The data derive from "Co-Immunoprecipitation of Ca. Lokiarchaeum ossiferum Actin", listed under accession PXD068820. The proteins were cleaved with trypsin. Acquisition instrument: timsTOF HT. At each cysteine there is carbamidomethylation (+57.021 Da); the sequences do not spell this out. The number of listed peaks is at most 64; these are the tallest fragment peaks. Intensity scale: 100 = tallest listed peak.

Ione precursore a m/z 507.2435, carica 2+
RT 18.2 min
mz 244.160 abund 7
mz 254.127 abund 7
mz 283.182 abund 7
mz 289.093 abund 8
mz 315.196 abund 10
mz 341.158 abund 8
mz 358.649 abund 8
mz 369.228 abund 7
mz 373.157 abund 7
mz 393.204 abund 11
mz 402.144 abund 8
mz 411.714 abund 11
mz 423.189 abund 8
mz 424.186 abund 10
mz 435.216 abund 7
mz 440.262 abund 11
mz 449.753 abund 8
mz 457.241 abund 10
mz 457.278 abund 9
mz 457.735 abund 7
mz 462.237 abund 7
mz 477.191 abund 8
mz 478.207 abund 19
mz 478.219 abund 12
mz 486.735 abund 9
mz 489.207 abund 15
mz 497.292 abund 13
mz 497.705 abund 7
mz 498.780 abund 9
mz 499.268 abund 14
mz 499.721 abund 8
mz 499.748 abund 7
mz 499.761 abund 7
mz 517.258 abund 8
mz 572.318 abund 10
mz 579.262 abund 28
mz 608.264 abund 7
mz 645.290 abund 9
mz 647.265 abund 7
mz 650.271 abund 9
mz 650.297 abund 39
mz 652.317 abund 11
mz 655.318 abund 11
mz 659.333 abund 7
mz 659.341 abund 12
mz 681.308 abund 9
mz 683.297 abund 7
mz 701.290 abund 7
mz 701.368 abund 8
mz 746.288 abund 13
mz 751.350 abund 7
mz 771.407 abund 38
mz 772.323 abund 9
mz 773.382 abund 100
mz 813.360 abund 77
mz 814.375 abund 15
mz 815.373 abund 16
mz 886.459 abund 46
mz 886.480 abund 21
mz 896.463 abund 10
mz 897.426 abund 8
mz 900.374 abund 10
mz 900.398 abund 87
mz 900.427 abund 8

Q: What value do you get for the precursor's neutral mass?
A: That works out to 1012.472 Da: (m/z − 1.00728) × 2.

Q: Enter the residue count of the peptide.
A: It contains 9 residues.

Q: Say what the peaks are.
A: 478.219 [y4], 579.262 [y5], 650.297 [y6], 813.360 [y7], 900.398 [y8], 435.216 [b4], 423.189 [int(SYAT)]

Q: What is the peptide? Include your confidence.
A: ISYATSDEK
Estimated confidence: 0.98

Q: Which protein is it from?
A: Aromatic-amino-acid aminotransferase 2 (NEF87_002444, A0ABY6HUD6), residues 363 to 371.

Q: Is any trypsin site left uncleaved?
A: It has none.

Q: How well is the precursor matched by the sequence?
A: The calculated m/z comes out at 507.2429, for an error of +1.1 ppm.